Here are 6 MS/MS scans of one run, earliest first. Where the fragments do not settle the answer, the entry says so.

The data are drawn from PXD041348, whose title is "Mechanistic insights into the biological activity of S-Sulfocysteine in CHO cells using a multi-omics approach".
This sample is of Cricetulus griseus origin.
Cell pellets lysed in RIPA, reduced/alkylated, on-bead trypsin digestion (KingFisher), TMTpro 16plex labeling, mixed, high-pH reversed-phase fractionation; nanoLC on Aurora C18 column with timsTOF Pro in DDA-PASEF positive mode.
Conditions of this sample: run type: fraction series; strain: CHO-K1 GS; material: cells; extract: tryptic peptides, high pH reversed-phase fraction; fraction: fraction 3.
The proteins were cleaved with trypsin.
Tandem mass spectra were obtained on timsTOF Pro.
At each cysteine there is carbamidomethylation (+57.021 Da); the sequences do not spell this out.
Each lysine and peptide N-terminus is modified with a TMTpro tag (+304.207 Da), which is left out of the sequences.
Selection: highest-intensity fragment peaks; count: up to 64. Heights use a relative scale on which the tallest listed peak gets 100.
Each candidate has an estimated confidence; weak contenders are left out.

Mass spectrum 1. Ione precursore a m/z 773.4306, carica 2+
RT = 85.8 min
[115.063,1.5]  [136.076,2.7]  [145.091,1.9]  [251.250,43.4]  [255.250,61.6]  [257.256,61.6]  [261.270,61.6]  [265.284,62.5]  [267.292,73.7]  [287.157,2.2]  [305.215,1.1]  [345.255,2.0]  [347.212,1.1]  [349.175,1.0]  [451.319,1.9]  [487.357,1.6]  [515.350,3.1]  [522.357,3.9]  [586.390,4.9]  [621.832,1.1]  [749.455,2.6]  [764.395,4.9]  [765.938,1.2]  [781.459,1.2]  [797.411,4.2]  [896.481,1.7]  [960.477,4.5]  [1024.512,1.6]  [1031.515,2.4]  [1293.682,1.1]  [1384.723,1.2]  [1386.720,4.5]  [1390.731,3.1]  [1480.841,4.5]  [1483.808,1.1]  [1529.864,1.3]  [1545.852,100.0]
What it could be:
* PLAYCDAK - 0.80
* other - 0.20
Assigned peaks:
| m/z | ion |
|---|---|
| 1545.85 | precursor |
| 586.39 | b3 |
| 960.48 | y5 |
| 797.41 | y4 |
| 522.36 | y2 |
| 515.35 | b2 |
| 136.08 | immonium Y |
| 749.46 | b4 |
| 1031.52 | y6 |
| 451.32 | y1 |
| 1024.51 | b6 |
| 487.36 | a2 |
| 305.22 | cleaved tag |

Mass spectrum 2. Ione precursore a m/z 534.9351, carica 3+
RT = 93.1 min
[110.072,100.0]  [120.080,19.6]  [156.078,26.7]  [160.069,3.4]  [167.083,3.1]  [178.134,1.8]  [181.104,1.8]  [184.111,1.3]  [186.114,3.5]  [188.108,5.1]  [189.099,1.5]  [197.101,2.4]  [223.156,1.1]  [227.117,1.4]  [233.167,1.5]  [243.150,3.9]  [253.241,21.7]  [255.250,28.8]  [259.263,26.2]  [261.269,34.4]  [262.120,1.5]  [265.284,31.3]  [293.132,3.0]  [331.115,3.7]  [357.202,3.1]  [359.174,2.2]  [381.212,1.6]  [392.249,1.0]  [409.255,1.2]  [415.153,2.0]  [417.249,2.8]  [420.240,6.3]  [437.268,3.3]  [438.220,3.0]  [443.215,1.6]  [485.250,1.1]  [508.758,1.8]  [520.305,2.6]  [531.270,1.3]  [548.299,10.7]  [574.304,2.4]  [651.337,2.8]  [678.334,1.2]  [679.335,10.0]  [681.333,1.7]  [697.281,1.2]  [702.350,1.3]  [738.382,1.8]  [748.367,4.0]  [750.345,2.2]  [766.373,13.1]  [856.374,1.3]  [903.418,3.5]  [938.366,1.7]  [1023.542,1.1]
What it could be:
* DQMSHLFNVAH - 0.99
Assigned peaks:
| m/z | ion |
|---|---|
| 110.07 | immonium H |
| 156.08 | y1 |
| 120.08 | immonium F |
| 766.37 | b4 |
| 548.30 | b2 |
| 679.34 | b3 |
| 420.24 | b1 |
| 748.37 | b4-H2O |
| 903.42 | b5 |
| 651.34 | a3 |
| 520.31 | a2 |
| 508.76 | b6^2 |
| 443.22 | b5-H2O^2 |
| 262.12 | int(FN) |
| 227.12 | y2 |
| 531.27 | b2-NH3 |
| 485.25 | int(SHLF) |
| 392.25 | a1 |

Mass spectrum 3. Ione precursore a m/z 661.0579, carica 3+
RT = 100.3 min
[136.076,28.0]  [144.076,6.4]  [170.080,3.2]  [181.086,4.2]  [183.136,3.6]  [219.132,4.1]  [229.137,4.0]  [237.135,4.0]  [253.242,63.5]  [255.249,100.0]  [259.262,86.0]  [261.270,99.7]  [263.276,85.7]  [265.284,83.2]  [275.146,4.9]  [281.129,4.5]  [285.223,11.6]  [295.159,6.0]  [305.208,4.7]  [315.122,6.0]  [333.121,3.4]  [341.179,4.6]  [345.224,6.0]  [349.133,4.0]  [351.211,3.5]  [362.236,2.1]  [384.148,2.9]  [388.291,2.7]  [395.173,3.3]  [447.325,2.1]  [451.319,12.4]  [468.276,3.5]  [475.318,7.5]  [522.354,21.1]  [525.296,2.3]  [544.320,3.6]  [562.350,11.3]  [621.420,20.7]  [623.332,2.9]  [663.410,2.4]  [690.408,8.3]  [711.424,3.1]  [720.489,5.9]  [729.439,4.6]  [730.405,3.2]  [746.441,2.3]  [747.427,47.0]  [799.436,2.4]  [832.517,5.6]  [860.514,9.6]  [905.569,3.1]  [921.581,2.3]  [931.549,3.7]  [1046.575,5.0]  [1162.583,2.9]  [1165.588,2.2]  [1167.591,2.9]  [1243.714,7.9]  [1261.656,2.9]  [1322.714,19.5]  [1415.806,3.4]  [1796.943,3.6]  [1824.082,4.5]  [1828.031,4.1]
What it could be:
* GISQGLADNTVVAK - 0.99
Assigned peaks:
| m/z | ion |
|---|---|
| 747.43 | b5 |
| 522.35 | y2 |
| 621.42 | y3 |
| 451.32 | y1 |
| 562.35 | b3 |
| 860.51 | b6 |
| 690.41 | b4 |
| 475.32 | b2 |
| 720.49 | y4 |
| 832.52 | a6 |
| 1046.58 | b8 |
| 931.55 | b7 |
| 730.41 | b5-NH3 |
| 1261.66 | b10 |
| 362.24 | b1 |
| 447.33 | a2 |

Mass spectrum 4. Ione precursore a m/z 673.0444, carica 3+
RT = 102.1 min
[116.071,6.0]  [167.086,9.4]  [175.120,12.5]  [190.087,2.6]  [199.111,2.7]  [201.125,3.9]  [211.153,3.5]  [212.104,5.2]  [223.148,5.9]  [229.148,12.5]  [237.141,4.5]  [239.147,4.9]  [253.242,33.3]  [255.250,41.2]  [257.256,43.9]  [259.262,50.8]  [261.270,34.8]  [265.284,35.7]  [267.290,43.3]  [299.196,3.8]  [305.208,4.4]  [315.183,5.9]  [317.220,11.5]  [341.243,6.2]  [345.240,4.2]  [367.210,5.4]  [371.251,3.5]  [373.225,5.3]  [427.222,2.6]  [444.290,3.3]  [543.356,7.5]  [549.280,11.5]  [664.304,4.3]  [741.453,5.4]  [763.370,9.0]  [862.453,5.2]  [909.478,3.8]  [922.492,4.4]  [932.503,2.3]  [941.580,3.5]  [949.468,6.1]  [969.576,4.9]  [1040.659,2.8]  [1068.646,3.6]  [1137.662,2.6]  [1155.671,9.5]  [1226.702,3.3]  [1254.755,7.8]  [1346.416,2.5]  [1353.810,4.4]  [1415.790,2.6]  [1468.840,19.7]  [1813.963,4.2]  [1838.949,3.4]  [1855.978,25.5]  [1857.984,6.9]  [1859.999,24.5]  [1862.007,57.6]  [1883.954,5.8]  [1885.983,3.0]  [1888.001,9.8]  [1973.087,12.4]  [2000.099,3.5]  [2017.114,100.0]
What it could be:
* RVPTPNVSVVDLTCR - 0.90
Assigned peaks:
| m/z | ion |
|---|---|
| 2017.11 | precursor |
| 1468.84 | b11 |
| 175.12 | y1 |
| 549.28 | y4 |
| 1155.67 | b8 |
| 763.37 | y6 |
| 1254.76 | b9 |
| 543.36 | b2-NH3 |
| 949.47 | y8 |
| 741.45 | b4-NH3 |
| 862.45 | y7 |
| 969.58 | b6 |
| 1353.81 | b10 |
| 664.30 | y5 |
| 1068.65 | b7 |
| 941.58 | a6 |
| 1137.66 | b8-H2O |

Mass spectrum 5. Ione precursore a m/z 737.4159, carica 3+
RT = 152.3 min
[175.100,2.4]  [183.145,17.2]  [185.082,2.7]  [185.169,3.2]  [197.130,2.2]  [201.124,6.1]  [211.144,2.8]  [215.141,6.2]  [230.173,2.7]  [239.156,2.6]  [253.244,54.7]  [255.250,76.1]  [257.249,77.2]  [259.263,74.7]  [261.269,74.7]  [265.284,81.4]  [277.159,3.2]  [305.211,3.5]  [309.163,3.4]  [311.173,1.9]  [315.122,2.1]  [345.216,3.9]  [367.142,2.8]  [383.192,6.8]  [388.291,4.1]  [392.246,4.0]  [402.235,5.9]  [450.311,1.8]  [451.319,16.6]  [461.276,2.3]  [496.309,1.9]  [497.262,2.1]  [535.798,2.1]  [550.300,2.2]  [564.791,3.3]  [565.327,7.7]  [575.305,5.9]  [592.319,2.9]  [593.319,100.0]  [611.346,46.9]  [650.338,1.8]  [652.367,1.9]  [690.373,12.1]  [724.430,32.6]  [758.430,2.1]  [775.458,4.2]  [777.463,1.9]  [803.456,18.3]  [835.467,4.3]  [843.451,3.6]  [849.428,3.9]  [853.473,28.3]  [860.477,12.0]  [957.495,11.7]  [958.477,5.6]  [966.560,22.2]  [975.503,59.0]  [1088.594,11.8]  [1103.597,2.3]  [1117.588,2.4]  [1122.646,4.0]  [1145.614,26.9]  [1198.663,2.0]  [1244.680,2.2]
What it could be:
* SSNPLGDLGVLELCK - 0.99
Assigned peaks:
| m/z | ion |
|---|---|
| 593.32 | b3 |
| 975.50 | b7 |
| 611.35 | y2 |
| 724.43 | y3 |
| 853.47 | y4 |
| 1145.61 | b9 |
| 966.56 | y5 |
| 803.46 | b5 |
| 451.32 | y1 |
| 690.37 | b4 |
| 860.48 | b6 |
| 1088.59 | b8 |
| 957.50 | b7-H2O |
| 565.33 | a3 |
| 383.19 | int(PLGD) |
| 575.31 | b3-H2O |
| 958.48 | b7-NH3 |
| 835.47 | y4-H2O |
| 775.46 | a5 |
| 392.25 | b1 |
| 1122.65 | y7 |
| 843.45 | b6-NH3 |
| 305.21 | cleaved tag |
| 211.14 | int(PL) |
| 1244.68 | b10 |

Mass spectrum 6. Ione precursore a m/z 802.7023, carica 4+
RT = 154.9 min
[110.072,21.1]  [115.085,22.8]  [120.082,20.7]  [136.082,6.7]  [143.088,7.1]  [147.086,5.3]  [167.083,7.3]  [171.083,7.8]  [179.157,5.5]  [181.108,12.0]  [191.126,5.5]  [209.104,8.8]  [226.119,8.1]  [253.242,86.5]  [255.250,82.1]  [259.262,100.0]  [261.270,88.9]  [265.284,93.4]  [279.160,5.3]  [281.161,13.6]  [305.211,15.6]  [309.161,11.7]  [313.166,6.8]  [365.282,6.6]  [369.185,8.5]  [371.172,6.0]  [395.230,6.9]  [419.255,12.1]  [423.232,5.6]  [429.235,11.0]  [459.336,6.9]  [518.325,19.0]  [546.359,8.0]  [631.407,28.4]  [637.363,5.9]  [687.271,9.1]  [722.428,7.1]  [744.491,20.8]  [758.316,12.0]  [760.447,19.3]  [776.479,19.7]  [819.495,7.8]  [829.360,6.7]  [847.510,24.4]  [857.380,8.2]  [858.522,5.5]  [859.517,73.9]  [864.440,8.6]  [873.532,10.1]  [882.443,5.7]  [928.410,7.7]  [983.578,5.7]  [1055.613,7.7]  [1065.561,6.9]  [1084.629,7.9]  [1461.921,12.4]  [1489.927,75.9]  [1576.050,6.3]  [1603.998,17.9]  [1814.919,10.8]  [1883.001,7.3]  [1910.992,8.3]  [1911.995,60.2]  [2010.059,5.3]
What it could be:
* NVLLDPQLVPGGGASEMAVAHALT[-18.0106]EK - 0.30
* NVLLDPQLVPGGGASEMAVAHALTE[-18.0106]K - 0.10
* other - 0.60
The fragments leave the site open.
Assigned peaks, assuming the first:
| m/z | ion |
|---|---|
| 859.52 | b5 |
| 1912.00 | y17 |
| 631.41 | b3 |
| 847.51 | y5 |
| 110.07 | immonium H |
| 744.49 | b4 |
| 776.48 | y4 |
| 518.33 | b2 |
| 305.21 | cleaved tag |
| 419.26 | b1 |
| 1814.92 | y16 |
| 1084.63 | b7 |
| 1055.61 | y7 |